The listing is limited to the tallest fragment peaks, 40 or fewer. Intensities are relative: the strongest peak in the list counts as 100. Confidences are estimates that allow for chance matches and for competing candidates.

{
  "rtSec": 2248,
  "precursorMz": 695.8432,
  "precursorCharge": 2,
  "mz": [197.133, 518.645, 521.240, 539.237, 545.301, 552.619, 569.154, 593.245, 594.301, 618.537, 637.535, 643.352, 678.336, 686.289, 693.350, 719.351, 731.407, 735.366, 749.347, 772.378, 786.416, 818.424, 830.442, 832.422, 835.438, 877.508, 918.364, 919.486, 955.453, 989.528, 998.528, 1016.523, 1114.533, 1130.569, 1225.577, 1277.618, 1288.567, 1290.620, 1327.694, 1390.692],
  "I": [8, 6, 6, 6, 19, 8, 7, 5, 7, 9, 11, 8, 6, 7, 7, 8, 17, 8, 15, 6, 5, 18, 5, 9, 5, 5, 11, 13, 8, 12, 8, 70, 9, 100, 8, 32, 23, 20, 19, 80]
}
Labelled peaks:
- y4, 545.301
- y6 +SV, 731.407
- y7 +S, 818.424
- y8 +T, 919.486
- y9 +P, 1016.523
- y10 +N, 1130.569
- y11 +M[+15.9949], 1277.618
- y9-H2O, 998.528
- p, 1390.692
First choice: IM[+15.9949]NPTSSVLEQR - secure
Mods: oxidation on M2; Monoisotopic mass: 1389.6922 Da; Error: -14.6 ppm; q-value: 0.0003; Order not shown by the fragments: S7-V8, L9-R12

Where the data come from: Cleaved with trypsin. Mass spectrometer: timsTOF Pro.